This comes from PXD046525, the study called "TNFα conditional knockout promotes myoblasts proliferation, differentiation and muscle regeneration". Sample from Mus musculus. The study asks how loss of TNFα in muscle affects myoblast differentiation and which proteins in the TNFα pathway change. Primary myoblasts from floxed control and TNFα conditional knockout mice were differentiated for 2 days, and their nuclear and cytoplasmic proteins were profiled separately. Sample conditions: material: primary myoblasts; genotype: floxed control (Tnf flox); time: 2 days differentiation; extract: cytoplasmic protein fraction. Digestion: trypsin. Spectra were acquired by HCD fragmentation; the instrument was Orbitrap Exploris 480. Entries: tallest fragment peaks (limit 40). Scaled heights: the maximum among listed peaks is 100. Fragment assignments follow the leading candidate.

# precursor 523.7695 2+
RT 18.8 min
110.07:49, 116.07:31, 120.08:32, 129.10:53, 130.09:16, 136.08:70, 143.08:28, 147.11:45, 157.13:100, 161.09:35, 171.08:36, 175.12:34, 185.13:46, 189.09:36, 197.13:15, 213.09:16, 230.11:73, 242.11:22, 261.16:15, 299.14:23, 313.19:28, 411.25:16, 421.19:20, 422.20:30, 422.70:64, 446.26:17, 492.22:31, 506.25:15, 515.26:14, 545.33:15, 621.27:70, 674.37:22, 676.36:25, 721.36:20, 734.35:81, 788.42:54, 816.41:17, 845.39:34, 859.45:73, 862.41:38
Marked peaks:
ion	m/z
y1	147.11
y2	261.16
y3	421.19
y4	492.22
y5	621.27
y6	734.35
y7	862.41
b2	185.13
b3	313.19
y1-H2O	129.10
y1-NH3	130.09
y7-NH3	845.39
y7-H2O^2	422.70
a2	157.13
prec-NH3^2	515.26
Leading candidate: ALQIEAC[Carbamidomethyl]NK
How sure: confident
Modifications: carbamidomethylation on C7
Calculated monoisotopic mass: 1045.5226 Da
Cleavages seen: 7 of 8
Protein's organism: Mus musculus
Precursor neutral mass: 1045.524 Da